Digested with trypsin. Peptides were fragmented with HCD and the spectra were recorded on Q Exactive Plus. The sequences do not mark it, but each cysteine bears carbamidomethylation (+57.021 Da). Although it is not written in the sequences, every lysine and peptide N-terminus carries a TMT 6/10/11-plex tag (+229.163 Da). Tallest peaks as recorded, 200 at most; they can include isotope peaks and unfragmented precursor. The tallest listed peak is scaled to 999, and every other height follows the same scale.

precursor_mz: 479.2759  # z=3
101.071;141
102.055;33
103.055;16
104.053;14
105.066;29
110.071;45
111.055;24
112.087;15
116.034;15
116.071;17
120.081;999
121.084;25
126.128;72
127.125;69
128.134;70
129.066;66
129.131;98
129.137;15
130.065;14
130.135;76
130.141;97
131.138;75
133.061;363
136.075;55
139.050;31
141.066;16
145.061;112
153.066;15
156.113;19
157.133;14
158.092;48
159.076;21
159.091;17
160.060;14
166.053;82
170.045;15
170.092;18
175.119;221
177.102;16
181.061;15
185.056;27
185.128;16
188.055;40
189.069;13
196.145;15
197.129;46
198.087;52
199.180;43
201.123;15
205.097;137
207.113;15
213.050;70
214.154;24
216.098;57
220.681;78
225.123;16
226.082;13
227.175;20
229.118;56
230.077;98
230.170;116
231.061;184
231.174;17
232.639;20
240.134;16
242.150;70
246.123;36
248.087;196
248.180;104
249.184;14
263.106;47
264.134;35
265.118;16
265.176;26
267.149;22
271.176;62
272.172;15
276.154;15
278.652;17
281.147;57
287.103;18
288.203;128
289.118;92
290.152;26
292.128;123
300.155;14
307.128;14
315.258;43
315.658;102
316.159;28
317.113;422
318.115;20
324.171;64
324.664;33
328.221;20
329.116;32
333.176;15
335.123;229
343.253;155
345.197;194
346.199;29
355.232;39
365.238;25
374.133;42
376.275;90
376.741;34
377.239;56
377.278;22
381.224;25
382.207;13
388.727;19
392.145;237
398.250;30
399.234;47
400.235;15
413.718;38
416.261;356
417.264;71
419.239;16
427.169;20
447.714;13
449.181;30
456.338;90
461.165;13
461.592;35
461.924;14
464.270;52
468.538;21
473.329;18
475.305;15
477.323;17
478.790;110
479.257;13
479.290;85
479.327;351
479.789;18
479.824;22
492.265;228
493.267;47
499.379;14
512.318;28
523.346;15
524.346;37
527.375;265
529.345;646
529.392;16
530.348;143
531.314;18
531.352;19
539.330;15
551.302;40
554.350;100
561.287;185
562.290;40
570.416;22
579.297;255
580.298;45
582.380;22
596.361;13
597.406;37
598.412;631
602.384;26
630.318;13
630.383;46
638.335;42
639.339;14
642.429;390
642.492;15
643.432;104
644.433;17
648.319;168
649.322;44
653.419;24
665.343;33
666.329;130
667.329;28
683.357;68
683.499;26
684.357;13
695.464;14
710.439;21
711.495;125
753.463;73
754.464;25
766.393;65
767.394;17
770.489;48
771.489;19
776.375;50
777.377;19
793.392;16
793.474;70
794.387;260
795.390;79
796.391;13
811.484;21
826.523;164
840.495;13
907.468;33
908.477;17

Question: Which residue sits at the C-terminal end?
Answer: R (arginine).

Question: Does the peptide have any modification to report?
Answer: No, none to report.

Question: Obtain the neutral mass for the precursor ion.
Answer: 1434.806 Da, where the mass equals 3 times (m/z − 1.00728).

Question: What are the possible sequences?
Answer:
1) DFSSQLLQIR [99%]

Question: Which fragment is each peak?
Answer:
y1 175.119
y2 288.203
y3 416.261
y4 529.345
y4(2+) 265.176
y5 642.429
y6 770.489
b1 345.197
b2 492.265
b3 579.297
b4 666.329
b5 794.387
b6 907.468
y1-17 158.092
y2-17 271.176
y3-18 398.250
y3-17 399.234
y4-17 512.318
y6-17 753.463
y7-17 840.495
b3-18 561.287
b4-18 648.319
b5-18 776.375
a2 464.270
a3 551.302
a4 638.335
a5 766.393
int SQ-18 198.087
int LL-28 199.180
int QL-28 214.154
int SQ 216.098
int LL 227.175
int QL 242.150
int QLL 355.232
imm Q 101.071
imm R-17 112.087
imm F 120.081
tag ion 230.170
tag reporter 126.128
tag reporter 127.125
tag reporter 128.134
tag reporter 129.131
tag reporter 129.137
tag reporter 130.135
tag reporter 130.141
tag reporter 131.138
imm F isotope 121.084
tag ion isotope 231.174
b1 isotope 346.199
y3-17 isotope 400.235
y3 isotope 417.264
b2 isotope 493.267
y4 isotope 530.348
y4 2nd isotope 531.352
b3-18 isotope 562.290
b3 isotope 580.298
a4 isotope 639.339
y5 isotope 643.432
y5 2nd isotope 644.433
b4-18 isotope 649.322
b4 isotope 667.329
y6-17 isotope 754.464
a5 isotope 767.394
y6 isotope 771.489
b5-18 isotope 777.377
b5 isotope 795.390
b5 2nd isotope 796.391
b6 isotope 908.477

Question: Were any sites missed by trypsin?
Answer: No, none.